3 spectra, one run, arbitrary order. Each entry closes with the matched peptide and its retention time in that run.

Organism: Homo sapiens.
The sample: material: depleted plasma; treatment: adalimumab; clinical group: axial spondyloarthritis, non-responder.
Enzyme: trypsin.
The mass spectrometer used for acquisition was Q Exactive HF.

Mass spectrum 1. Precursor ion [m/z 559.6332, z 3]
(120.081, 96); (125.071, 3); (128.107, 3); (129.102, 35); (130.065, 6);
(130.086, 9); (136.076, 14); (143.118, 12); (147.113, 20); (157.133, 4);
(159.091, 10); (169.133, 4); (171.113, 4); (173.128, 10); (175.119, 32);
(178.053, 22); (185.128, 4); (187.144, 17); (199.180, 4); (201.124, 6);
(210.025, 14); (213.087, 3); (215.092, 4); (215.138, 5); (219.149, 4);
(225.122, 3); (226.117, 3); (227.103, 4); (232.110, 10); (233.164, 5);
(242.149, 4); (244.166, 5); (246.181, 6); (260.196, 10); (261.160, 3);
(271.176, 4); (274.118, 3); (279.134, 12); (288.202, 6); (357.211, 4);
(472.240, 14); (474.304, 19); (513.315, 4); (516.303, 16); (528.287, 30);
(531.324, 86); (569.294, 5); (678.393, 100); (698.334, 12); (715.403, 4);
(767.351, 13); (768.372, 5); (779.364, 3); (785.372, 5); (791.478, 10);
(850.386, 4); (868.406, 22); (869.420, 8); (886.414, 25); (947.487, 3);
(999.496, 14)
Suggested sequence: KVEDPESTLFGSVIR
Match confidence: 99%
Fragment matches:
mz,ion
120.081,imm. F
175.119,y1
187.144,internal-TL-CO
213.087,internal-DP
215.138,internal-TL
227.103,internal-PE
233.164,internal-LF-CO
261.160,internal-LF
271.176,y2-NH3
288.202,y2
357.211,b3
472.240,b4
474.304,y4
513.315,y5-H2O
531.324,y5
569.294,b5
678.393,y6
698.334,b6
767.351,b7-H2O
785.372,b7
791.478,y7
868.406,b8-H2O
886.414,b8
999.496,b9
tR = 66.2 min

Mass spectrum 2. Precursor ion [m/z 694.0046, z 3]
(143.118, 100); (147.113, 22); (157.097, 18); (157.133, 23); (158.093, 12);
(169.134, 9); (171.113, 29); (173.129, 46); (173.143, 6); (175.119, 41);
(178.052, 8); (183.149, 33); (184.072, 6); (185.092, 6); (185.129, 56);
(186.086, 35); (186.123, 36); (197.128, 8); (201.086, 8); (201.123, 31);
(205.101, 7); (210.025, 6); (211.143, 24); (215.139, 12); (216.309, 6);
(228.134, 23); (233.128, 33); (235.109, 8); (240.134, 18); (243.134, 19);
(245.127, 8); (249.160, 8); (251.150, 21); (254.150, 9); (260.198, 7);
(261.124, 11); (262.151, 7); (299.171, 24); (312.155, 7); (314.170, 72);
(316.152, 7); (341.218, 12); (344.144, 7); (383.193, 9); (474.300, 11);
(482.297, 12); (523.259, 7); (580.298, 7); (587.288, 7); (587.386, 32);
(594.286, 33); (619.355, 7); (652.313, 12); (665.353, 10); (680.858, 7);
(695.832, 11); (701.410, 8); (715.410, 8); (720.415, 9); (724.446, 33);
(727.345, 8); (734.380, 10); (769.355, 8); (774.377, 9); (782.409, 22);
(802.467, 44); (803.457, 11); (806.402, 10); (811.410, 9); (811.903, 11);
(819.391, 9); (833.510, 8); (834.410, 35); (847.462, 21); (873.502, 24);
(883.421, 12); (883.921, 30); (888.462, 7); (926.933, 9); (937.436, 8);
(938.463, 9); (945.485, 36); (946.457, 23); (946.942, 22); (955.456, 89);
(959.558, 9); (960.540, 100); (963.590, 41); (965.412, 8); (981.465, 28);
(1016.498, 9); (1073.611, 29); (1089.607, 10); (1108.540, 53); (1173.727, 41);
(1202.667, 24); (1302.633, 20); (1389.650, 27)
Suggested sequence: AVGSGATFSH[Carbamidomethyl]YYYMILSR
Match confidence: 90%
Fragment matches:
mz,ion
143.118,a2
158.093,y1-NH3
171.113,b2
175.119,y1
228.134,b3
245.127,y2-NH3
262.151,y2
619.355,y5
782.409,y6
819.391,y12++
883.421,y14++
926.933,y15++
945.485,y7
946.457,y16-H2O++
946.942,y16-NH3++
955.456,y16++
1108.540,y8
1302.633,y9
1389.650,y10
tR = 75.5 min

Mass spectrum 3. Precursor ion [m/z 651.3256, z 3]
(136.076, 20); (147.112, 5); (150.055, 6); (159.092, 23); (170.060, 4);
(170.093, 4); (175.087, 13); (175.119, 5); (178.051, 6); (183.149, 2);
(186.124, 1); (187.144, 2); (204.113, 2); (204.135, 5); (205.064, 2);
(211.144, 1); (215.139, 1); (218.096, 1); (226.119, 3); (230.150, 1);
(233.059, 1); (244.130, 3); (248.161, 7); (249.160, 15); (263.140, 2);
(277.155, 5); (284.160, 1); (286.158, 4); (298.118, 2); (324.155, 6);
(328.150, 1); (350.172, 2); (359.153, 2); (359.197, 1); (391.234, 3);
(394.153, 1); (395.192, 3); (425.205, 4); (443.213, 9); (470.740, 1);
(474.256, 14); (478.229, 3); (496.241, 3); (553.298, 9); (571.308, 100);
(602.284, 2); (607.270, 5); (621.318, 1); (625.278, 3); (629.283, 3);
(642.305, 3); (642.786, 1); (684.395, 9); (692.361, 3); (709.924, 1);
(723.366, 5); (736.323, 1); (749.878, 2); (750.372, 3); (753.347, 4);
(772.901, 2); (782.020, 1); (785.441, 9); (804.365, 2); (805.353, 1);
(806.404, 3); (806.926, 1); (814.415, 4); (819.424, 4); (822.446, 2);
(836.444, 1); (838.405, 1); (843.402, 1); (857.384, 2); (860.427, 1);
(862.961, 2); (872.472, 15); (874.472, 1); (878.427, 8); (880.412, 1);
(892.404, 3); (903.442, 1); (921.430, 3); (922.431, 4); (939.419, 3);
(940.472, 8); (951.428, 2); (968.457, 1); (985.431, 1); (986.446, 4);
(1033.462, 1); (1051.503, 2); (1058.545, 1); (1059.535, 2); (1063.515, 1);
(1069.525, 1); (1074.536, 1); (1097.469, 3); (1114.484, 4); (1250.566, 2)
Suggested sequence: YLDKTEQW[Oxidation]STLPPETK
Match confidence: 90%
Fragment matches:
mz,ion
136.076,imm. Y
147.112,y1
159.092,imm. W
183.149,internal-LP-CO
187.144,internal-TL-CO
211.144,internal-LP
215.139,internal-TL
230.150,y2-H2O
244.130,internal-DK
248.161,y2
249.160,a2
277.155,b2
286.158,y5++
324.155,internal-PPE
328.150,internal-PET
359.153,internal-TEQ
359.197,y3-H2O
425.205,internal-PPET
474.256,y4
553.298,y5-H2O
571.308,y5
621.318,b5
684.395,y6
750.372,b6
785.441,y7
838.405,y14++
872.472,y8
878.427,b7
903.442,b15++
1074.536,y9
1250.566,b10-H2O
tR = 47.9 min